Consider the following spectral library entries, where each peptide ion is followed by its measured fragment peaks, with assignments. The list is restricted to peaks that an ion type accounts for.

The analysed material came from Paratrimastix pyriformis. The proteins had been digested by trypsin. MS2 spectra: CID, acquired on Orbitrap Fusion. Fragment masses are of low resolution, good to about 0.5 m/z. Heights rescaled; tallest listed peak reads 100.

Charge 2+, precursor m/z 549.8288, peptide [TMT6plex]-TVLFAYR
158.06  5 [y1-NH3+] | 175.14  22 [y1+]
303.30  8 [a1+] | 321.20  23 [y2-NH3+]
331.25  16 [b1+] | 338.17  4 [y2+]
392.24  10 [y3-NH3+] | 402.38  5 [a2+]
409.21  6 [y3+] | 430.34  20 [b2+]
539.23  6 [y4-NH3+] | 540.75  56 [precursor-H2O++]
543.30  30 [b3+] | 556.22  7 [y4+]
662.40  5 [a4+] | 669.31  21 [y5+]
690.43  48 [b4+] | 761.38  100 [b5+]
768.43  32 [y6+] | 896.59  10 [a6+]
924.57  38 [b6+]
Certainty: secure, 99%